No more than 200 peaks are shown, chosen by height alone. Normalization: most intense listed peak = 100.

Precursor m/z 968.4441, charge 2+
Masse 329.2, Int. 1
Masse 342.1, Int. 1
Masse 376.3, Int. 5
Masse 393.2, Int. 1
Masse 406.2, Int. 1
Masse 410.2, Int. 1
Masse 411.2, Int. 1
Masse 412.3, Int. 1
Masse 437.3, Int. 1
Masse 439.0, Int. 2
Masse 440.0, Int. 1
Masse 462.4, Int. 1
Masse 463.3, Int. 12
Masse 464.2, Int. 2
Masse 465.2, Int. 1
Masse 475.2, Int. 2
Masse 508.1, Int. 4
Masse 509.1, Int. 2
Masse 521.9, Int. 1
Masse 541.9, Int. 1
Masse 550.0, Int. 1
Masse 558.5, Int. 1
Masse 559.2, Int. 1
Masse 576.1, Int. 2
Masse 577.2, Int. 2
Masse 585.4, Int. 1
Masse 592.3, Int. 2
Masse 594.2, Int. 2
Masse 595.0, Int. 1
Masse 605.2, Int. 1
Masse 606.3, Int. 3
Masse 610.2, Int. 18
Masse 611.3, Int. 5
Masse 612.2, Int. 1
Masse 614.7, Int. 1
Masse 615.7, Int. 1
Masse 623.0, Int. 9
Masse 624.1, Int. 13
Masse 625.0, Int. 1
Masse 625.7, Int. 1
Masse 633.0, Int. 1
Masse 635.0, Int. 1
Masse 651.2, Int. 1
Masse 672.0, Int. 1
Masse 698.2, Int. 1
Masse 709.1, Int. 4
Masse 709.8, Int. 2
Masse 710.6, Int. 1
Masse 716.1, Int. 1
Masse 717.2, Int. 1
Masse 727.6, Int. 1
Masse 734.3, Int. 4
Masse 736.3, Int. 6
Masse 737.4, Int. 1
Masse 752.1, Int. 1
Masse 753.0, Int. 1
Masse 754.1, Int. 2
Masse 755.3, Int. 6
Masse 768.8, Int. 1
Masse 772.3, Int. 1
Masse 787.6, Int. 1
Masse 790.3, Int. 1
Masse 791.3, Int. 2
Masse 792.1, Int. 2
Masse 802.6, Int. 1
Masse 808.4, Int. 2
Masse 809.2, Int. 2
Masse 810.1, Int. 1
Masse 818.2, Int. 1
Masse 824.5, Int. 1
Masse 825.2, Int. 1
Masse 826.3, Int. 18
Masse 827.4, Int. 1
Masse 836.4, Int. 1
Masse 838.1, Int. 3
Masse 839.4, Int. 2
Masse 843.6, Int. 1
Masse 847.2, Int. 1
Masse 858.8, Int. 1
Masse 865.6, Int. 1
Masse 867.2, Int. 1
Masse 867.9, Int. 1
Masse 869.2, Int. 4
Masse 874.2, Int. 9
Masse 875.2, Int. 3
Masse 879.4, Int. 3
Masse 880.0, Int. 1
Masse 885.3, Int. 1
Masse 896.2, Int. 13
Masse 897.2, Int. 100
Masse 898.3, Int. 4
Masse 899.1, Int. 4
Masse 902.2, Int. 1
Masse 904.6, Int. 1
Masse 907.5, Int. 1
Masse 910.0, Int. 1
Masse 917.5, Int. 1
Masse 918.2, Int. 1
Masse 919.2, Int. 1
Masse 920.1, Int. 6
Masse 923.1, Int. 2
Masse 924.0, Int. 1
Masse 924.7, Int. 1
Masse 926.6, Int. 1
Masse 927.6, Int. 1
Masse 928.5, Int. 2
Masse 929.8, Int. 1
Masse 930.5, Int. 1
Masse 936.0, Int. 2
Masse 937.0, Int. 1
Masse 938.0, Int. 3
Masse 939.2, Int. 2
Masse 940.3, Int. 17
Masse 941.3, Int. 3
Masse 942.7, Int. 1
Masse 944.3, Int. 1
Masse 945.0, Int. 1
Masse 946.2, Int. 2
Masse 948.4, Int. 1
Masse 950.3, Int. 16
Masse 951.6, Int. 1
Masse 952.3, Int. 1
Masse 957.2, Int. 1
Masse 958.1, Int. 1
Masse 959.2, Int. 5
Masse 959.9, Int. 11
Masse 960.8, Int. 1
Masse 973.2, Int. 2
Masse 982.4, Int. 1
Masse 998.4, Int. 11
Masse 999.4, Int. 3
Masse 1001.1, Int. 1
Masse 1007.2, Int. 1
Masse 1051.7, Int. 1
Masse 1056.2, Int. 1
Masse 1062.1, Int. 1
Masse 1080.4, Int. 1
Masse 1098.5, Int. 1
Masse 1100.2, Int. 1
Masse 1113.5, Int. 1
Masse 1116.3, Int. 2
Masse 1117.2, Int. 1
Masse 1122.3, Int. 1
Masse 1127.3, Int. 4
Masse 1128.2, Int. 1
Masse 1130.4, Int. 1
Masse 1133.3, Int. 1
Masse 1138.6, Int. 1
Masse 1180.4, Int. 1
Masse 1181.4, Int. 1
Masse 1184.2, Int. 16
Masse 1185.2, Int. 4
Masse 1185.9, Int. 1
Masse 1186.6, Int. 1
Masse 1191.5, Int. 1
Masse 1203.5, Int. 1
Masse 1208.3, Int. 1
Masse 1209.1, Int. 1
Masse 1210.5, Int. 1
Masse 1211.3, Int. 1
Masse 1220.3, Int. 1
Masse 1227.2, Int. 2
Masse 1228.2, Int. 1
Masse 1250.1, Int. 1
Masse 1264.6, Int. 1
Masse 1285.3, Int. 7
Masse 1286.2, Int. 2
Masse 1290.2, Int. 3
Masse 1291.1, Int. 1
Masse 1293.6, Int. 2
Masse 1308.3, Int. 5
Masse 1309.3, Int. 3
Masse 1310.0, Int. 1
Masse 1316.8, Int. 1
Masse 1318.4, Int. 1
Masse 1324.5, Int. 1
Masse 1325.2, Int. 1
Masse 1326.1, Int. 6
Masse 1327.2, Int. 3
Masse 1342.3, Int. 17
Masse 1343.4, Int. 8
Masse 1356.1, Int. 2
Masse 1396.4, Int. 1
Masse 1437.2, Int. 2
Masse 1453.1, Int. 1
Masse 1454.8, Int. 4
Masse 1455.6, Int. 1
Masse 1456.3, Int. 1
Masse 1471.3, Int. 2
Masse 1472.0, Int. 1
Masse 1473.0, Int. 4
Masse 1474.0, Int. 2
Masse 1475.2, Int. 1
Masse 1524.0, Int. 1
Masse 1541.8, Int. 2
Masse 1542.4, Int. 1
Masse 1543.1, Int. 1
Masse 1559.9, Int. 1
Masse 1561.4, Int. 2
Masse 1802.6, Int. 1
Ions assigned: 463.3 y2 | 464.2 y2 13C | 610.2 y3 | 611.3 y3 13C | 623.0 a6 | 709.1 y4 | 736.3 y11^2+ | 838.1 y5 | 874.2 y13^2+ | 920.1 b9-18 | 938.0 b9 | 959.2 p-18^2+ | 998.4 y6 | 999.4 y6 13C | 1127.3 y7 | 1128.2 y7 13C | 1184.2 y8 | 1185.2 y8 13C | 1227.2 b11 | 1228.2 b11 13C | 1285.3 y9 | 1286.2 y9 13C | 1308.3 b12-18 | 1309.3 b12-18 13C | 1342.3 y10 | 1343.4 y10 13C
Top hit: TSFEEGTGEC[+57.0215]EVFSK[+229.1629]
Match probability: 99%
Lower-ranked matches: none close
Mods: carbamidomethylation on C10 and a TMT 6/10/11-plex tag on K15
Formula: C80[13C]4H127N18[15N]O31S
Precursor mass error: -1.8 ppm
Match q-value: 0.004
Observed mass: 1934.874 Da
Order not shown by the fragments: T1-S2, F3-E4, S14-K15

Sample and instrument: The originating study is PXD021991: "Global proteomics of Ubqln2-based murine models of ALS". The study covers Homo sapiens and Mus musculus. Sample details: material: hippocampus; tmt channels: Ubqln2 knockout and wild type littermates mixed; method: TMT10-plex SPS-MS3, Orbitrap Fusion; fraction: 5. Digest: trypsin. The data were collected using CID fragmentation. Fragment masses are of low resolution, good to about 0.5 m/z.